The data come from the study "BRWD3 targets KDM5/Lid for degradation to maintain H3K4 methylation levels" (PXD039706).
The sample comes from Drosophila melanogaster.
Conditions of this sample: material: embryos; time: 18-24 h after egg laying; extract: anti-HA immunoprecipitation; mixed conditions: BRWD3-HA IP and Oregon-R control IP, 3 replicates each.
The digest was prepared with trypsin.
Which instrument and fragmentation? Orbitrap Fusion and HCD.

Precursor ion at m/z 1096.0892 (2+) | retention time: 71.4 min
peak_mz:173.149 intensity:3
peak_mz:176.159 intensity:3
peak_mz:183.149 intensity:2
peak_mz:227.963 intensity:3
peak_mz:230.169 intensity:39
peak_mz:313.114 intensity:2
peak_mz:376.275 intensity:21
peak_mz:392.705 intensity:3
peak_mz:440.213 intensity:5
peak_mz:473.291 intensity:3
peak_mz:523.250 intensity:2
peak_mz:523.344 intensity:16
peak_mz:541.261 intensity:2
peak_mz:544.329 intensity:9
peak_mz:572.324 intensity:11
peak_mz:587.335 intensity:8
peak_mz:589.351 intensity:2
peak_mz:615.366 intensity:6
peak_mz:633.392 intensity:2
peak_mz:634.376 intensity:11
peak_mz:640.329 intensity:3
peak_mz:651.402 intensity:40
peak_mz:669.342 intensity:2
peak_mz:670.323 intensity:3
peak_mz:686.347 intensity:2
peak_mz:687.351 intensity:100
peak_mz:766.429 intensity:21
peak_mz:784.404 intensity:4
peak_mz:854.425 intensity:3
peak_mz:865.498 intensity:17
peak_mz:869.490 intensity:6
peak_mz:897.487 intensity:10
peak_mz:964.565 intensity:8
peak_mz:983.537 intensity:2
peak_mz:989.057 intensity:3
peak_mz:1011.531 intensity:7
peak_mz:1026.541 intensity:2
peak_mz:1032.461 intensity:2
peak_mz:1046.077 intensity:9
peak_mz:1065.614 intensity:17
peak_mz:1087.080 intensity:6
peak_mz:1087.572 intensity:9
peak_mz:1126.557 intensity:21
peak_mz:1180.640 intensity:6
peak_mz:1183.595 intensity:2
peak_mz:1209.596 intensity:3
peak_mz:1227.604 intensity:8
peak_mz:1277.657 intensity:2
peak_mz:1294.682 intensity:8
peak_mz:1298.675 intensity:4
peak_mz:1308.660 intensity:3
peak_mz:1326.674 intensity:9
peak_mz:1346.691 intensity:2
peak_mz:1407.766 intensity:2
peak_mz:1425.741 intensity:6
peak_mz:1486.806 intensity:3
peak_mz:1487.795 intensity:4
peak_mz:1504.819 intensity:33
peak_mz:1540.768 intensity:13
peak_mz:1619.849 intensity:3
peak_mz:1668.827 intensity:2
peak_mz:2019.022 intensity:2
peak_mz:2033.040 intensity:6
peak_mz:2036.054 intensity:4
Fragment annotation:
687.351 b3
651.402 y3
230.169 intact tag
1504.819 y11
1126.557 b7
376.275 y1
766.429 y4
865.498 y5
1065.614 y7
523.344 y2
1540.768 b11
572.324 b2
634.376 y3-NH3
897.487 b5
1087.572 prec-NH3^2
544.329 a2
1326.674 b9
1227.604 b8
1294.682 y9
964.565 y6
1011.531 b6
1425.741 b10
869.490 a5
1180.640 y8
1087.080 prec-H2O^2
440.213 int DPLN
784.404 b4
1487.795 y11-NH3
1298.675 a9
1486.806 y11-H2O
1619.849 y12
640.329 int PLNDTV
670.323 b3-NH3
1209.596 b8-H2O
1308.660 b9-H2O
633.392 y3-H2O
1668.827 b12
1277.657 y9-NH3
1407.766 y10
541.261 int PLNDT
983.537 a6
669.342 b3-H2O
Match: (tmt)-NK(succ)DPLNDTVVDQFK(tmt)
P(correct): 90%
Modifications: a TMT 6/10/11-plex tag on the N-terminus, succinylation on K2 and a TMT 6/10/11-plex tag on K14 | Molecular formula: C91[13C]8H157N21[15N]2O32 | Error: +2.9 ppm | Explained intensity: 87% | Bond coverage: 12 of 13 | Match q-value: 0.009 | Neutral mass: 2190.164 Da | Order not fixed by the main ion series: N1-K2